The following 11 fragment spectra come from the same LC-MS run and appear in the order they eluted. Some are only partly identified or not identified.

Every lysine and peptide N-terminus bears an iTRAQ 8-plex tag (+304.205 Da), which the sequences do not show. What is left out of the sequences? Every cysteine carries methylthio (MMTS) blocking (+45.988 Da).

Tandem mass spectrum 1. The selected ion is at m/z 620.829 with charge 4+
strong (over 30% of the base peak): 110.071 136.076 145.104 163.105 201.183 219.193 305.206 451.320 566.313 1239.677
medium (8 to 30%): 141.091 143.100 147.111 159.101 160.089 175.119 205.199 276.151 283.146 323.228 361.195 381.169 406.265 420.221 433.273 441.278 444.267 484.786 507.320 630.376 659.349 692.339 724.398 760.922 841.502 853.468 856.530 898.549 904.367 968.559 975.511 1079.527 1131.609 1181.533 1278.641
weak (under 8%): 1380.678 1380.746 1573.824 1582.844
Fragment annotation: 451.320 = y1, 968.559 = b6, 484.786 = b6++, 1131.609 = b7, 566.313 = b7++, 110.071 = Imm-H, 136.076 = Imm-Y
Sequence: RGFGFVYFQNHDAADK (prob. 60%)

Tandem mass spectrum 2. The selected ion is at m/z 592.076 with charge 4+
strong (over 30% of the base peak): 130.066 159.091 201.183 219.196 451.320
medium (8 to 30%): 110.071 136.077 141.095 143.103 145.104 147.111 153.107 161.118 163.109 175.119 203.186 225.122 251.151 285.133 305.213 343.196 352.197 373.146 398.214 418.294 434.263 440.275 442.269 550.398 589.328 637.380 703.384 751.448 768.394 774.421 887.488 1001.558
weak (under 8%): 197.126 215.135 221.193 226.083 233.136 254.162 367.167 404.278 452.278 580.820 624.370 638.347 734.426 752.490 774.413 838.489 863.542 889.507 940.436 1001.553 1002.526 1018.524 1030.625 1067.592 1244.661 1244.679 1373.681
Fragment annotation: 451.320 = y1, 751.448 = y4, 442.269 = b1, 703.384 = b3, 352.197 = b3++, 774.421 = b4, 887.488 = b5, 1001.553 = b7, 1244.661 = b9, 1373.681 = b10, 734.426 = y4-NH3, 343.196 = b3-H2O++, 110.071 = Imm-H, 159.091 = Imm-W, 305.213 = intact tag
Sequence: HFNALGGWGELQNSVK (prob. 99%)

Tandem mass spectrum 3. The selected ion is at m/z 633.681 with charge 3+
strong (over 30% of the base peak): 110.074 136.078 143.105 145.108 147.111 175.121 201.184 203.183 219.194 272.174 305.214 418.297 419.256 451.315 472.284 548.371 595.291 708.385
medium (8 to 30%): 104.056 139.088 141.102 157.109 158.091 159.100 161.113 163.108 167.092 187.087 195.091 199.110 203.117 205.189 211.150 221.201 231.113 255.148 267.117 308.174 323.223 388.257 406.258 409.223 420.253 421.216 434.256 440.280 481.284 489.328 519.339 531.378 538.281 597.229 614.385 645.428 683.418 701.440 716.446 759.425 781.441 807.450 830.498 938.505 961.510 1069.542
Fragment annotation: 175.121 = y1, 272.174 = y2, 538.281 = y4, 595.291 = y5, 708.385 = y6, 807.450 = y7, 938.505 = y8, 1069.542 = y9, 418.297 = b1, 531.378 = b2, 645.428 = b3, 830.498 = b5, 157.109 = y1-H2O, 158.091 = y1-NH3, 255.148 = y2-NH3, 308.174 = int LGH, 104.056 = Imm-M, 110.074 = Imm-H, 305.214 = intact tag
Sequence: LINANMMVLGHEPR (prob. 99%)

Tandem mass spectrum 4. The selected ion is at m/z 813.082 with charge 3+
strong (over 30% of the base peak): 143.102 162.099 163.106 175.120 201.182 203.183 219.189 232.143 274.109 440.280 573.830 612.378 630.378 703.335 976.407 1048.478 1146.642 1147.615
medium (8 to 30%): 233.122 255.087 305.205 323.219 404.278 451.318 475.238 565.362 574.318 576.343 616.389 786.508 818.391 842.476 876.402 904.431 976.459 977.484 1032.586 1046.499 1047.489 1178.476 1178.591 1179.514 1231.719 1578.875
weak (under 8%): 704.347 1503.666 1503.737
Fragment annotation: 175.120 = y1, 232.143 = y2, 475.238 = y4, 703.335 = y6, 1047.489 = y10, 404.278 = b1, 1032.586 = b6, 1146.642 = b7, 573.830 = b7++, 630.378 = b8++
Sequence: VREITENLMATGDLDQDGR (prob. 90%)

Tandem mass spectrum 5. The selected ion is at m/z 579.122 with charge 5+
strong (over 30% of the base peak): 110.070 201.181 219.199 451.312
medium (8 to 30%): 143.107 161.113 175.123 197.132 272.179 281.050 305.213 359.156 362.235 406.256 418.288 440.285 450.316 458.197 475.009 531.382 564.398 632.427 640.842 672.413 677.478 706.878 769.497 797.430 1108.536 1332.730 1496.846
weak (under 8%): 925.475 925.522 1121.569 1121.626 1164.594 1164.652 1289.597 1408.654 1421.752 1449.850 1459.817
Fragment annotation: 451.312 = y1, 564.398 = y2, 677.478 = y3, 797.430 = y11++, 418.288 = b1, 531.382 = b2, 632.427 = b3, 769.497 = b4, 706.878 = b10++, 1164.594 = b18++, 1121.569 = y17-H2O++, 640.842 = b9-H2O++, 110.070 = Imm-H, 305.213 = intact tag
Sequence: IITHPNFNGNTLDNDIMLIK (prob. 90%)

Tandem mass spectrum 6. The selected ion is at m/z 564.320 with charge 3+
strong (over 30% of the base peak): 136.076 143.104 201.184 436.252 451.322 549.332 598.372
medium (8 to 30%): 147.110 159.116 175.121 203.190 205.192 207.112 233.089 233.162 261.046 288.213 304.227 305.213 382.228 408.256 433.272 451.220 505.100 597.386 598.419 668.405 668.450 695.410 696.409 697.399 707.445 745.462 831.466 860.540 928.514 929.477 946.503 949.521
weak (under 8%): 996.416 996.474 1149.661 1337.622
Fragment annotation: 451.322 = y1, 745.462 = y3, 436.252 = b1, 549.332 = b2, 696.409 = b3, 946.503 = b5, 408.256 = a1, 668.405 = a3, 136.076 = Imm-Y, 305.213 = intact tag
Sequence: MLFYSFFK (prob. 98%)

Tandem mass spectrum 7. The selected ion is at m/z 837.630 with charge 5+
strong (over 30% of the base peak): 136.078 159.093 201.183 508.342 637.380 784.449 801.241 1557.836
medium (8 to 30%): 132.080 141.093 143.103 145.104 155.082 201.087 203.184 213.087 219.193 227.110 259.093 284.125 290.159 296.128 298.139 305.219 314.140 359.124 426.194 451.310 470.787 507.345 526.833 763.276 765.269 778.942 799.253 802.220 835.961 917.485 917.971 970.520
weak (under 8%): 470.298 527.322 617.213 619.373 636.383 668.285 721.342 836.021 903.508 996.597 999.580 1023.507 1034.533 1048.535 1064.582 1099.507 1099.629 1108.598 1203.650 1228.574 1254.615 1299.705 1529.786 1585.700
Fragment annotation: 451.310 = y1, 508.342 = y2, 637.380 = y3, 784.449 = y4, 970.520 = y5, 470.298 = b3++, 526.833 = b4++, 1557.836 = b8, 835.961 = b9++, 917.485 = b10++, 619.373 = y3-H2O, 284.125 = int GPE, 298.139 = int PEA, 136.078 = Imm-Y, 159.093 = Imm-W
Sequence: KSDLFQDDLYPDTAGPEAALEAEEWFEGK (prob. 90%)

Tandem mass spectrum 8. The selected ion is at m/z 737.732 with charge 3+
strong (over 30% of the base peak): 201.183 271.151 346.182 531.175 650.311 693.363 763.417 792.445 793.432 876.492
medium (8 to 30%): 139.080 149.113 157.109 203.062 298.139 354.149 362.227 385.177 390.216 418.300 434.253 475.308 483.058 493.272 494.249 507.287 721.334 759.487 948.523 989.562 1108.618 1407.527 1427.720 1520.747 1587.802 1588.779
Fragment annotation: 346.182 = y3, 693.363 = y6, 792.445 = y7, 434.253 = b1, 763.417 = b4, 876.492 = b5, 157.109 = y1-H2O, 271.151 = y2-H2O
Sequence: ETDLLLDDSLVSIFGNR (prob. 90%)

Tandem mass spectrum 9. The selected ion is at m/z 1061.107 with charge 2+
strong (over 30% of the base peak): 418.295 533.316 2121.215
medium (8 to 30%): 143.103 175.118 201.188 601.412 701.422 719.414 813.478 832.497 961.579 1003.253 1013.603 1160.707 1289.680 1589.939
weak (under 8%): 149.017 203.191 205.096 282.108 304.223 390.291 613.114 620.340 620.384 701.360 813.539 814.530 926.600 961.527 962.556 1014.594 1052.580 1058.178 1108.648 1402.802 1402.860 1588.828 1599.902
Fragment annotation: 175.118 = y1, 601.412 = y5, 813.478 = y7, 1013.603 = y9, 1402.802 = y12, 418.295 = b1, 533.316 = b2, 719.414 = b4, 832.497 = b5, 701.422 = b4-H2O, 1052.580 = precursor-NH3++, 2121.215 = precursor
Sequence: LDSVIEFSIPDSLLIR (prob. 99%)

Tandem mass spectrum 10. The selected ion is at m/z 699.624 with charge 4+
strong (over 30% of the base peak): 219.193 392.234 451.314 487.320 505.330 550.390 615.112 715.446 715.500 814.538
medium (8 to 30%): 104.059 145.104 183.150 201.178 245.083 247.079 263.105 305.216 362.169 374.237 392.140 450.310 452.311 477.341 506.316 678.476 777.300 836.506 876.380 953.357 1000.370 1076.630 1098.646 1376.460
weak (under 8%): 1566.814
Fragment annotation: 451.314 = y1, 550.390 = y2, 836.506 = y6, 505.330 = b2, 814.538 = b5, 1076.630 = b7, 1566.814 = b11, 487.320 = b2-H2O, 477.341 = a2, 263.105 = int FD, 362.169 = int VFD
Sequence: SLPIVFDEFVDMDFGTGAVK (prob. 90%)

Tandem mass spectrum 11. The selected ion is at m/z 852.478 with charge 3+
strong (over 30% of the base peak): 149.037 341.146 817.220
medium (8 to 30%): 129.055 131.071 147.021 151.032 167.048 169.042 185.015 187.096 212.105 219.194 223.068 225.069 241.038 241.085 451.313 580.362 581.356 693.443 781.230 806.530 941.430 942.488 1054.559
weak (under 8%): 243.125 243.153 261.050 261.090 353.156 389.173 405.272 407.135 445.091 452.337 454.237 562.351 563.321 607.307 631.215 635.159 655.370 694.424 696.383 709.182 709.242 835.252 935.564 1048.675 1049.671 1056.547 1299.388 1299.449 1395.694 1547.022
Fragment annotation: 451.313 = y1, 580.362 = y2, 693.443 = y3, 806.530 = y4, 935.564 = y5, 1048.675 = y6, 1054.559 = b7, 562.351 = y2-H2O
Sequence: AFMTADLPNELIELLEK (prob. 90%)

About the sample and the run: Sample species: Homo sapiens. Protease: trypsin. MS instrument: TripleTOF 5600.